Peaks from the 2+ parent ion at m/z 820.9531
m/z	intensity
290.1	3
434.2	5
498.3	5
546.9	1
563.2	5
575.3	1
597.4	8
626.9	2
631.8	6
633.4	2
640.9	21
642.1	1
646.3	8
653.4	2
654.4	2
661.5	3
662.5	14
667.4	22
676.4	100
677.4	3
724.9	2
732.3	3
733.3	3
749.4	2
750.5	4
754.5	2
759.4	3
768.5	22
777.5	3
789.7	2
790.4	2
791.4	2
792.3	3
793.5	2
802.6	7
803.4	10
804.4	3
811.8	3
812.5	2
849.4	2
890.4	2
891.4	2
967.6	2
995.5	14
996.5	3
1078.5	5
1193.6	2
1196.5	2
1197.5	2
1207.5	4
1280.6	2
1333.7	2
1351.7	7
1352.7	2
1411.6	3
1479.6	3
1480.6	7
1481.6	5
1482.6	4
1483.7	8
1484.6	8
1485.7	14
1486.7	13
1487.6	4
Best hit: [+304.2071]-EEK[+304.2071]PTSAPSS, 0.99
PTMs: a TMTpro tag on the N-terminus and a TMTpro tag on K3
Chemical formula: C58[13C]14H119N13[15N]4O25
Calculated mass: 1639.8914 Da
Error: +0.1 ppm
Cleavages seen: 7 of 9
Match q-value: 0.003
Protein match: Alpha-crystallin A chain (CRYAA, P02489)
Protein positions: 164-173
Organism: Homo sapiens
Precursor neutral mass: 1639.892 Da
Residues whose order the peaks leave open: P4-T5, P8-S9
Labelled peaks: 290.1 = y3, 434.2 = b1, 563.2 = b2, 597.4 = b5(2+), 640.9 = b6(2+), 646.3 = y7, 667.4 = b7-18(2+), 676.4 = b7(2+), 768.5 = b9(2+), 811.8 = precursor-18(2+), 967.6 = a3, 995.5 = b3, 996.5 = b3 isotope, 1078.5 = y8, 1193.6 = b5, 1207.5 = y9, 1280.6 = b6, 1333.7 = b7-18, 1351.7 = b7, 1352.7 = b7 isotope

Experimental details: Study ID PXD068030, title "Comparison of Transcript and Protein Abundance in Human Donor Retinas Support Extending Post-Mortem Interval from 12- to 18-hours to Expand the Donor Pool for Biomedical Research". Organism of origin: Homo sapiens. The sample: material: retina (macular punch inferior to fovea); mixed in multiplex: post-mortem interval 12 h and 18 h, 7 donors; fraction: high pH fraction 20% acetonitrile. Proteins were cut into peptides with trypsin. MS/MS on Orbitrap Eclipse, fragmentation by CID. Low-resolution MS/MS; allow 0.5 m/z on fragment masses.